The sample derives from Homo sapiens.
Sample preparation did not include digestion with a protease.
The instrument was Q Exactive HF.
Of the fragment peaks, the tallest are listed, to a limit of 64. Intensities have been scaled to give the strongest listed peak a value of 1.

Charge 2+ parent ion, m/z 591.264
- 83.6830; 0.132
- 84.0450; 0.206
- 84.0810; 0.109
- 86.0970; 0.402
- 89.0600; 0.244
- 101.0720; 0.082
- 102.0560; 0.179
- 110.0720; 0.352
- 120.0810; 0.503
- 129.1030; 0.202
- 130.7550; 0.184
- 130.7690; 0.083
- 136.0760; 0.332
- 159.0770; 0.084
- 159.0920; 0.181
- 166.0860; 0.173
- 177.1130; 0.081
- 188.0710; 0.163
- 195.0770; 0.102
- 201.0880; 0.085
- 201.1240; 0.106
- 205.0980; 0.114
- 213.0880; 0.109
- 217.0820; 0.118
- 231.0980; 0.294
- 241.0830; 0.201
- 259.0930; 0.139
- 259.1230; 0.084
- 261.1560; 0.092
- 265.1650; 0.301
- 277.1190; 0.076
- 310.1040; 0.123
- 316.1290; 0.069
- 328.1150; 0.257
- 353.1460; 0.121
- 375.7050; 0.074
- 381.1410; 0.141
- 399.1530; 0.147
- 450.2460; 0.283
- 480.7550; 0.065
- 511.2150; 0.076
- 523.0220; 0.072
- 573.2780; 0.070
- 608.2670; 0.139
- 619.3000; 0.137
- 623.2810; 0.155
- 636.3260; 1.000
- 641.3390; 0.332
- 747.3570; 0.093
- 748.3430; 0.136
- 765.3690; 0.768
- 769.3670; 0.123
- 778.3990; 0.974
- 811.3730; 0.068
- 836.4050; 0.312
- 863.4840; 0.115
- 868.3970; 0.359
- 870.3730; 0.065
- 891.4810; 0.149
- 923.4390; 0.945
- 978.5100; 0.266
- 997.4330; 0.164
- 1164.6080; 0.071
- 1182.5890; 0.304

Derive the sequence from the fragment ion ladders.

The precursor m/z of 591.264 at charge 2+ translates to a neutral mass of 1180.513 Da.

y series, read from the C-terminus, beginning at water plus a proton (19.018):
y1 166.0860: +147.0682 = F
y3 450.2460: +284.1600 = a gap that fits Q + R (order open)
y4 636.3260: +186.0800 = W
y5 765.3690: +129.0430 = E
y6 836.4050: +71.0360 = A
y7 923.4390: +87.0340 = S
Beyond the last y ion, up to the whole peptide (MH+): 258.08 = a mass that would fit E + E

What the steps support is (258.08 Da)SAEW(284.1600 Da)F; they leave the rest open.

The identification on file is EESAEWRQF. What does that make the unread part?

EE accounts for the 258.08 gap (calc. 258.085).
RQ accounts for the 284.1600 gap (calc. 284.160).
Peptide mass: 1180.515 Da (calculated).

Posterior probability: 0.99
Annotated peaks: E-H2O immonium at 84.0450, Q immonium at 101.0720, a1 at 102.0560, F immonium at 120.0810, int SA at 159.0770, W immonium at 159.0920, y1 at 166.0860, int AE at 201.0880, int ES at 217.0820, a2 at 231.0980, b2-H2O at 241.0830, b2 at 259.0930, y2-NH3 at 277.1190, int EW at 316.1290, b3-H2O at 328.1150, b4-H2O at 399.1530, y3 at 450.2460, y4-NH3 at 619.3000, y4 at 636.3260, y5-H2O at 747.3570, y5-NH3 at 748.3430, y5 at 765.3690, y6 at 836.4050, b7-H2O at 870.3730, y7 at 923.4390